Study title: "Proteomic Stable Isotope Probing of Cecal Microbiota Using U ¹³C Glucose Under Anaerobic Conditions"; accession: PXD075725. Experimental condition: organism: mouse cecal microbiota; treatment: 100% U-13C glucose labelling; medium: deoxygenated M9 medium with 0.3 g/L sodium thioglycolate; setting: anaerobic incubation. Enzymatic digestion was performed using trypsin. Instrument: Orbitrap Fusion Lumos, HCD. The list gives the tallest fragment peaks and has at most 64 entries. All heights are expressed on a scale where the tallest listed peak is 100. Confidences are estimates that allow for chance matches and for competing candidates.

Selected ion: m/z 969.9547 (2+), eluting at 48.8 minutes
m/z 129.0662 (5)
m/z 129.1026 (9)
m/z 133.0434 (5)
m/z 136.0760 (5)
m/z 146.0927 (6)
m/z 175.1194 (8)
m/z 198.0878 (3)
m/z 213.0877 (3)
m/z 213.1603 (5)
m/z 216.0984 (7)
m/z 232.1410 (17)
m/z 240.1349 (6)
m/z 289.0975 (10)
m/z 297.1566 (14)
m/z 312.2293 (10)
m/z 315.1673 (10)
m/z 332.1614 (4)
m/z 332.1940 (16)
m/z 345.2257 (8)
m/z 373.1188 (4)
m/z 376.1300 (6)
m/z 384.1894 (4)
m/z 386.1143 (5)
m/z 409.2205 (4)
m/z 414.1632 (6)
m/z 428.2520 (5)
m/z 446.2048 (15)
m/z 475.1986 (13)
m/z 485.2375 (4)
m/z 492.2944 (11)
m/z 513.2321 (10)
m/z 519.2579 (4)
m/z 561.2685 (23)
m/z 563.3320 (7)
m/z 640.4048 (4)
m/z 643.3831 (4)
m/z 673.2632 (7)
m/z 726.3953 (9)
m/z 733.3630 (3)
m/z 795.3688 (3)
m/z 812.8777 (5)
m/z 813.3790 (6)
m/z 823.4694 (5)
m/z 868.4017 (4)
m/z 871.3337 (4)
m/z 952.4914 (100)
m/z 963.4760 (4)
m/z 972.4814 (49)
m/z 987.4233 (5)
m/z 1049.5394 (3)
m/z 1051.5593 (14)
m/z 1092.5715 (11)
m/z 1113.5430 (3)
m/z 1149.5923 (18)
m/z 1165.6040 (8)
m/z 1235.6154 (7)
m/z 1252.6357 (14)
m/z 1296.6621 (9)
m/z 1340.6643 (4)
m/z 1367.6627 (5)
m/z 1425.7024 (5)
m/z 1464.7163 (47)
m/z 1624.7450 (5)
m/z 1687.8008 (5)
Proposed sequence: VSQC(+57.02)PDSNVPEYAFIGR (near certain, 99%)
Modified residues: carbamidomethylation on C4 | Chemical formula: C84H127N23O28S | Monoisotopic mass: 1937.8942 Da | Explained intensity: 59% | Bond coverage: 13 of 16 | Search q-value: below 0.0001 | Measured neutral mass: 1937.895 Da | Order not shown by the fragments: V1-Q3, P10-E11
What each peak is:
mz,ion
133.04,Imm-C(cam)
136.08,Imm-Y
175.12,y1
198.09,SQ-H2O internal
213.09,PD internal
216.10,SQ internal
232.14,y2
289.10,QC(+57.02) internal
297.16,b3-H2O
315.17,b3
345.23,y3
373.12,C(+57.02)PD internal
376.13,SQC(+57.02) internal
414.16,PDSN internal
475.20,b4
492.29,y4
513.23,PDSNV internal
563.33,y5
726.40,y6
812.88,y14++
813.38,y14++ M+1
868.40,y15-NH3++
871.33,b8-NH3
952.49,y8
987.42,b9
1051.56,y9
1165.60,y10
1235.62,y11-NH3
1252.64,y11
1367.66,y12
1464.72,y13
1624.75,y14